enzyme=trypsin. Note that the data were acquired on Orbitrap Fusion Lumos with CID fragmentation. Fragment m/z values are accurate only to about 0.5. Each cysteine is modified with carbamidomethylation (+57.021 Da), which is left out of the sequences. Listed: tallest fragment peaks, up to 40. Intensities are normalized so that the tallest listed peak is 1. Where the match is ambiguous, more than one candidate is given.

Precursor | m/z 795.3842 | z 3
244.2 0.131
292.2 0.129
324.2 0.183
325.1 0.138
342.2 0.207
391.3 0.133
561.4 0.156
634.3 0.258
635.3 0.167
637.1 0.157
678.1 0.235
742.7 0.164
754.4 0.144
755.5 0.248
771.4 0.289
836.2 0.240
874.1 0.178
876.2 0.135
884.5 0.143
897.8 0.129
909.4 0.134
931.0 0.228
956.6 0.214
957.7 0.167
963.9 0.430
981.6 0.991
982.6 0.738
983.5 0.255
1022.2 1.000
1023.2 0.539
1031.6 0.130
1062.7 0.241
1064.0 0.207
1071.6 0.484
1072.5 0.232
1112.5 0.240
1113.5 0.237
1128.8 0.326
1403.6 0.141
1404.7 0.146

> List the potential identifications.
KNVPEWFEGGQMPLHMQMPK
How sure: 99%

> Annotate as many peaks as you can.
1022.2 (y17 2+) | 981.6 (y8) | 982.6 (y8 iso1) | 1071.6 (y18 2+) | 1128.8 (y19 2+) | 771.4 (y6) | 634.3 (y5) | 1062.7 (y18-H2O 2+ or b18-NH3 2+) | 1112.5 (y9) | 678.1 (y12 2+) | 342.2 (b3) | 324.2 (b3-H2O) | 742.7 (y13 2+) | 637.1 (b11 2+) | 1404.7 (b12 iso1) | 754.4 (b6) | 884.5 (y7) | 1403.6 (b12) | 876.2 (b15 2+) | 909.4 (y15 2+) | 244.2 (y2)